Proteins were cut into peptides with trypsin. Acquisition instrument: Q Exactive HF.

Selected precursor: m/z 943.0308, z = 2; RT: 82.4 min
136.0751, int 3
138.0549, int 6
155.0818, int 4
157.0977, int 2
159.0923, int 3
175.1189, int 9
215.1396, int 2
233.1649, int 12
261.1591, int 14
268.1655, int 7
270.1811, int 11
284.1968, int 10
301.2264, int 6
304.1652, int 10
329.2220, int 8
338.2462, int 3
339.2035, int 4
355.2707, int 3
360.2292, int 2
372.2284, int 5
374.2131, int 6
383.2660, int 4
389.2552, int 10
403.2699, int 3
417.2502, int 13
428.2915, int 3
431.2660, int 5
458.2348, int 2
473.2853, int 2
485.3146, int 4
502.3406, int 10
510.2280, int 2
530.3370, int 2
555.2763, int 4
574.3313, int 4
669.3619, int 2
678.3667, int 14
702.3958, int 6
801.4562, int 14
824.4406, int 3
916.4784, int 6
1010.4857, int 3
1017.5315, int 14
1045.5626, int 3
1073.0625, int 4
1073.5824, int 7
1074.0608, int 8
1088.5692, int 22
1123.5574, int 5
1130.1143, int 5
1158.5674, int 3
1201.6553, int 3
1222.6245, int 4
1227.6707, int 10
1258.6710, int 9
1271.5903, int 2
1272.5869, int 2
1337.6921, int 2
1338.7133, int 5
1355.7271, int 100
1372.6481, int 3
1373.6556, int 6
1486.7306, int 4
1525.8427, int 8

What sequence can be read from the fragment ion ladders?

The precursor has m/z 943.0308 and charge 2+, which gives a neutral mass of 1884.047 Da.

y series from the C-terminal end, starting value H2O + H+ (19.018):
y1 175.1189: +156.1011 = R
y3 374.2131: +199.0942 = tentatively A + Q, order unknown
y4 473.2853: +99.0722 = V
y5 574.3313: +101.0460 = T
y6 702.3958: +128.0645 = Q
y7 801.4562: +99.0604 = V
y8 916.4784: +115.0222 = D
y9 1017.5315: +101.0531 = T
y10 1088.5692: +71.0377 = A
y11 1201.6553: +113.0861 = L/I
y12 1258.6710: +57.0157 = G
y13 1355.7271: +97.0561 = P
y15 1525.8427: +170.1156 = tentatively A + V, or G + L/I, order unknown
Last y -> MH+ (whole peptide): 359.21 = a gap of unknown composition

b series, N-terminal end first, starting from the mass of a proton (1.007):
b2 261.1591: +260.1518 = tentatively F + L/I, order unknown
b3 360.2292: +99.0701 = V
b4 417.2502: +57.0210 = G
b5 530.3370: +113.0868 = L/I

Partial sequence: [260.1518]VGLPGLATDVQTV[199.0942]R. Mass does not tell L from I, so L stands for either.

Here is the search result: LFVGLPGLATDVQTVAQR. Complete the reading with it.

LF accounts for the 260.1518 gap (calc. 260.152).
AQ accounts for the 199.0942 gap (calc. 199.096).
The whole peptide comes to 1884.047 Da, against 1884.047 measured.

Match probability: 99%
Peak annotations: 155.0818 (internal-PG), 157.0977 (internal-VG), 175.1189 (y1), 233.1649 (a2), 261.1591 (b2), 268.1655 (internal-GLP), 270.1811 (internal-VGL), 304.1652 (internal-FVG), 339.2035 (internal-PGLA), 360.2292 (b3), 374.2131 (y3), 389.2552 (a4), 417.2502 (b4), 473.2853 (y4), 502.3406 (a5), 530.3370 (b5), 555.2763 (internal-PGLATD), 574.3313 (y5), 669.3619 (y13-H2O^2), 678.3667 (y13^2), 702.3958 (y6), 801.4562 (y7), 916.4784 (y8), 1017.5315 (y9), 1088.5692 (y10), 1201.6553 (y11), 1258.6710 (y12), 1338.7133 (y13-NH3), 1355.7271 (y13), 1525.8427 (y15)